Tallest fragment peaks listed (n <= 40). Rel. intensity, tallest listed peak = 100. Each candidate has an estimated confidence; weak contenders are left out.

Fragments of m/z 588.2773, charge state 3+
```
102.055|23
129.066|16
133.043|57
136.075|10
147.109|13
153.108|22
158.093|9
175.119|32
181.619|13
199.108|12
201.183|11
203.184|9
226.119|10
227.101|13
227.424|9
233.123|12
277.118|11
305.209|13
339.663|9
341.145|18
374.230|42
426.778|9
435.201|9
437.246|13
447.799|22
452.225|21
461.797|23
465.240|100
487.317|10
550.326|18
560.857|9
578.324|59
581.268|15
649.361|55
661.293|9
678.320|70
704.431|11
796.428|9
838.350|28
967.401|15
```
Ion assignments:
175.12	y1
452.23	y3
581.27	y4
678.32	y5
339.66	y5^2
838.35	y6
967.40	y7
465.24	b1
578.32	b2
649.36	b3
796.43	b4
158.09	y1-17
435.20	y3-17
661.29	y5-17
437.25	a1
550.33	a2
199.11	PE-28 internal
227.10	PE internal
277.12	FE internal
341.15	PEN internal
102.06	imm(E)
133.04	imm(C(cam))
136.08	imm(Y)
Top candidate: [+304.2054]-C[+57.0215]LAFEC[+57.0215]PENYR
Chance of being right: 0.99
Other possibilities: none close
Theoretical neutral mass: 1761.8121 Da | Neutral mass: 1761.810 Da | Order not fixed by the main ion series: N9-Y10

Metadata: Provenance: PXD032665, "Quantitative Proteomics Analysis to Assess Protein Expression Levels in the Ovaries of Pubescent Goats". The sample is from Capra hircus. Conditions of this sample: strain: Anhui white goat; material: ovary; itraq mix: prepubertal and pubertal ovaries. The proteins underwent trypsin digestion. The measurements were made on Q Exactive HF.